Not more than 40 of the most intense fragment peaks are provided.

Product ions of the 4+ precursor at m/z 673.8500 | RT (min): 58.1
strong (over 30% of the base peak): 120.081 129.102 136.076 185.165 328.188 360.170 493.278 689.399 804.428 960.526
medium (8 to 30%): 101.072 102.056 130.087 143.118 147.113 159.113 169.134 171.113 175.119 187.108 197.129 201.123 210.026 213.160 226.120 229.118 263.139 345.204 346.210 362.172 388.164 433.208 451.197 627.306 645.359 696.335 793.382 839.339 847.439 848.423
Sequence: VIDVFAMPQSGTGVSVEAVDPVFQAK selected as M+1 [90%]
Elemental formula: C121H191N29O38S | Theoretical neutral mass: 2690.3626 Da | Backbone bonds with an ion: 8 of 25 | Protein: 26S proteasome non-ATPase regulatory subunit 14 (PSMD14, O00487) | Residues: 69-94 | Taxon: Homo sapiens | Neutral mass: 2691.371 Da (M+1 peak) | Residues whose order the peaks leave open: V1-I2, V4-A6, M7-V19, P21-V22, Q24-A25
Assignments: imm(Q) = 101.072; imm(E) = 102.056; imm(F) = 120.081; y(1)-H2O = 129.102; y(1)-NH3 = 130.087; AV-CO internal = 143.118; y(1) = 147.113; VS-CO internal = 159.113; PV-CO internal = 169.134; AV internal = 171.113; a(2) = 185.165; VS internal = 187.108; PV internal = 197.129; y(2)-NH3 = 201.123; b(2) = 213.160; PQ internal = 226.120; ID internal = 229.118; b(3) = 328.188; y(6)++ = 345.204; y(3) = 346.210; DVF internal = 362.172; DVFA internal = 433.208; y(4) = 493.278; b(6) = 645.359; y(6) = 689.399; y(7) = 804.428

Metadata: The biological source of the sample is Homo sapiens. enzyme=trypsin. The fragments were produced by HCD.